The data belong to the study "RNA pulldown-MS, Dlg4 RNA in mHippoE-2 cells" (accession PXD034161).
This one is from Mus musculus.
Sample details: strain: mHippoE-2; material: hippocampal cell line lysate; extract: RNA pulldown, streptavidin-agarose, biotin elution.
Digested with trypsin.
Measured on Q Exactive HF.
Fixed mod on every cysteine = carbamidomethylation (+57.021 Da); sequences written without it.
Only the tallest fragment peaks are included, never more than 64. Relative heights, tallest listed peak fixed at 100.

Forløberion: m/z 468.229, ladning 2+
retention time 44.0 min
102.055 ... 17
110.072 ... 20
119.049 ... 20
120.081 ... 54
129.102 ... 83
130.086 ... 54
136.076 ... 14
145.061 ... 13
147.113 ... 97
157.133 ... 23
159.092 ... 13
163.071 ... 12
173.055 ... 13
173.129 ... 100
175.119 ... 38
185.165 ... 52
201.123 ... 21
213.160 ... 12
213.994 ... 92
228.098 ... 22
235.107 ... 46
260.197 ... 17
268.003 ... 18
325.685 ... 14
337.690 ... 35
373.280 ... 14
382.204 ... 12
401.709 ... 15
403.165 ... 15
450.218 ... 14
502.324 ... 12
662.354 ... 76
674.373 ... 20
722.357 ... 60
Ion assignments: 147.113 (y1), 260.197 (y2), 373.280 (y3), 502.324 (y4), 662.354 (y5), 382.204 (y6^2), 173.055 (b2), 129.102 (y1-H2O), 130.086 (y1-NH3), 401.709 (y7-H2O^2), 145.061 (a2), 403.165 (int. CEL), 102.055 (imm E)
Top candidate: DGTCELLK
Certainty: very high
Formula: C38H66N10O15S
Calculated mass: 934.4430 Da
Bonds covered: 6 of 7
Protein's organism: Mus musculus
Residues the ladder does not order: D1-G2